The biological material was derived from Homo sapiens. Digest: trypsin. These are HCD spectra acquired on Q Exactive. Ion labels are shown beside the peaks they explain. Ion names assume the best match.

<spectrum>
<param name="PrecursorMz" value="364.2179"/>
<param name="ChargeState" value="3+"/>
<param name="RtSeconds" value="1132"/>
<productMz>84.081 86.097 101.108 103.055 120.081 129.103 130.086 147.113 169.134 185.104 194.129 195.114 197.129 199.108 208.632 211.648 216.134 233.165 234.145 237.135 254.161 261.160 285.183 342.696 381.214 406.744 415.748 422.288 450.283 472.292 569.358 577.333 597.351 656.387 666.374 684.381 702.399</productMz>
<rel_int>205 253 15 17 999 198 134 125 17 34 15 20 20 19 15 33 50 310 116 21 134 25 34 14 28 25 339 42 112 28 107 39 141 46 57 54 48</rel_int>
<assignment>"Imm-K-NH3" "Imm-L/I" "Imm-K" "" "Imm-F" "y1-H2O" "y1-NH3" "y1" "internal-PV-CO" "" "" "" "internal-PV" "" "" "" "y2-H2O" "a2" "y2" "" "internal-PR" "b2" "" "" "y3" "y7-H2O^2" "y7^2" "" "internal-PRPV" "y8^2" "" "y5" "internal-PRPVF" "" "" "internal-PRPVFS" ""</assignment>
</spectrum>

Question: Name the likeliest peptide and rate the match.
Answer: FLPRPVFSK
Confidence: high